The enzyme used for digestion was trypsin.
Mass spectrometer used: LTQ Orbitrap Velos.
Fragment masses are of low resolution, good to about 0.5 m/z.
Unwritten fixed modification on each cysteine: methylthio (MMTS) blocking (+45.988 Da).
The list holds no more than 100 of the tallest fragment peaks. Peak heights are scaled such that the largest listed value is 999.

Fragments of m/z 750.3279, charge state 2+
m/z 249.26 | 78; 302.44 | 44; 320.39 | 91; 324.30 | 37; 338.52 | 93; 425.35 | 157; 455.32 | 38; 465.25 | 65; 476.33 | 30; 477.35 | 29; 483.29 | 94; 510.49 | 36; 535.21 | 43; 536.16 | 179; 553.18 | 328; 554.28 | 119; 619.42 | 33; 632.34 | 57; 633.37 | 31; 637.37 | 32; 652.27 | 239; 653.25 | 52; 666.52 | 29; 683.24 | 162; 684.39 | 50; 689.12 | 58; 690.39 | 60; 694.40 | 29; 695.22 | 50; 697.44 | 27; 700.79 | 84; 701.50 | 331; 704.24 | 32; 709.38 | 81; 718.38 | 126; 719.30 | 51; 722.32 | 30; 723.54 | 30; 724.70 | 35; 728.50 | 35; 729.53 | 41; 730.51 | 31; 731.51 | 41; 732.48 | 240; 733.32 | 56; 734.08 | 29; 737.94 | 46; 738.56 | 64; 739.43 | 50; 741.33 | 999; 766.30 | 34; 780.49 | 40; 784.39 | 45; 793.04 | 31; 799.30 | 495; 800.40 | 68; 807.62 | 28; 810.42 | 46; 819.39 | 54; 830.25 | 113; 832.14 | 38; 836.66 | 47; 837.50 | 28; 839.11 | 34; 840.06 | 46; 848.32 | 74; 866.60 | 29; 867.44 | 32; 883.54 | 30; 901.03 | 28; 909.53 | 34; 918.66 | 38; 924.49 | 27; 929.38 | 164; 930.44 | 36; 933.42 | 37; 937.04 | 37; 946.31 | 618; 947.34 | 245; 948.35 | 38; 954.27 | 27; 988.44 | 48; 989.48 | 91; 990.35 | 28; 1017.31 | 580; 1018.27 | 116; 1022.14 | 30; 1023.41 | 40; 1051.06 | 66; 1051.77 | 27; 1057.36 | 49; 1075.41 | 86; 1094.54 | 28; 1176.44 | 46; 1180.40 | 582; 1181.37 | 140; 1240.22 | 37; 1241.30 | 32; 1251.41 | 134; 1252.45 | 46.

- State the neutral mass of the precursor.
  Result 1498.641 Da; calc: (m/z − 1.00728) × 2.

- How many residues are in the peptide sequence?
  The peptide is 12 residues long.

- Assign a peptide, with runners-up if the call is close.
  M[Oxidation]TAYAFFVQTCR, very high

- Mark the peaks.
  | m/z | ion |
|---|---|
| 425.35 | y_3 |
| 483.29 | b_4 |
| 535.21 | y_4-18 |
| 536.16 | b_5-18 or y_4-17 |
| 553.18 | y_4 |
| 652.27 | y_5 |
| 653.25 | y_5 M+1 |
| 683.24 | b_6-18 |
| 684.39 | b_6-18 M+1 |
| 701.50 | b_6 |
| 741.33 | precursor-18^2 |
| 799.30 | y_6 |
| 800.40 | y_6 M+1 |
| 830.25 | b_7-18 |
| 848.32 | b_7 |
| 929.38 | b_8-18 or y_7-17 |
| 946.31 | y_7 |
| 1017.31 | y_8 |
| 1018.27 | y_8 M+1 |
| 1057.36 | b_9-18 |
| 1075.41 | b_9 |
| 1176.44 | b_10 |
| 1180.40 | y_9 |
| 1181.37 | y_9 M+1 |
| 1251.41 | y_10 |
| 1252.45 | y_10 M+1 |

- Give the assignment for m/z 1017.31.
  m/z 1017.31 is y_8: the last 8 residues (AFFVQTCR), charge 1+.